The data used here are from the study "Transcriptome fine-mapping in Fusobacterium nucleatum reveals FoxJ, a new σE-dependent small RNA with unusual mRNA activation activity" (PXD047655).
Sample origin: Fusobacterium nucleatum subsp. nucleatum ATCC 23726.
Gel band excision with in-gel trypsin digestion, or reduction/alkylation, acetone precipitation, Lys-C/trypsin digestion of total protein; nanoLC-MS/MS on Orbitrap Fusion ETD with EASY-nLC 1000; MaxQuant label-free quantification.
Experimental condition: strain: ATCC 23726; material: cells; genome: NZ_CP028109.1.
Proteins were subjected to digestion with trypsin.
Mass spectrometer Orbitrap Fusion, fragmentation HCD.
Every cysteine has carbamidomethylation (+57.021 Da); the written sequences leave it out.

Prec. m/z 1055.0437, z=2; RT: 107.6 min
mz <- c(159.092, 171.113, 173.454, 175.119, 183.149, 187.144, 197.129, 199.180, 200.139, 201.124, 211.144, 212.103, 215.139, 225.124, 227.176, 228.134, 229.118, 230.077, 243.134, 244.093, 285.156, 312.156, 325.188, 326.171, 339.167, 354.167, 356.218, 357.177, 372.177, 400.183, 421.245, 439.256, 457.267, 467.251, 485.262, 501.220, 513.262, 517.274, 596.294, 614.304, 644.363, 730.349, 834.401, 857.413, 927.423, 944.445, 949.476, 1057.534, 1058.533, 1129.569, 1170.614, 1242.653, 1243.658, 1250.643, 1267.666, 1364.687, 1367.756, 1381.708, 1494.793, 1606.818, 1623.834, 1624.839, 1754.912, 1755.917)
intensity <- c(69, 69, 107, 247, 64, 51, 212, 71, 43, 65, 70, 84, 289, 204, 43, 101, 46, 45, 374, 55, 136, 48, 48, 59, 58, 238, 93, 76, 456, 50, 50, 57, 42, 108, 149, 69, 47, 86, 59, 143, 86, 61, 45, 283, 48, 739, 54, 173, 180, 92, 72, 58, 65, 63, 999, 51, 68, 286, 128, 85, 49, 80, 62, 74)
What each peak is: 175.12 is y1, 517.27 is y4, 857.41 is y7, 944.45 is y8, 1057.53 is y9, 1170.61 is y10, 1267.67 is y11, 1381.71 is y12, 1494.79 is y13, 1623.83 is y14, 243.13 is b2, 372.18 is b3, 485.26 is b4, 614.30 is b5, 927.42 is y8-NH3, 1250.64 is y11-NH3, 1364.69 is y12-NH3, 1606.82 is y14-NH3, 225.12 is b2-H2O, 354.17 is b3-H2O, 467.25 is b4-H2O, 596.29 is b5-H2O, 215.14 is a2, 457.27 is a4, 183.15 is internal PL-CO, 199.18 is internal LI-CO, 200.14 is internal LN-CO, 201.12 is internal IS, 211.14 is internal PL, 212.10 is internal NP, 227.18 is internal LI, 228.13 is internal LN, 229.12 is internal LD, 244.09 is internal NE, 325.19 is internal LNP, 339.17 is internal ELN-H2O, 356.22 is internal IEI, 357.18 is internal ELN, 1058.53 is y9 isotope, 1624.84 is y14 isotope
Sequences that fit: {"EIEIELNPLISPNENLDR selected as M+1": "90%"}
Formula: C91H150N24O33; Theoretical neutral mass: 2107.0797 Da; Intensity explained: 79%; Cleavages seen: 12 of 17; Order taken from the database: E1-I2, P12-E14, N15-D17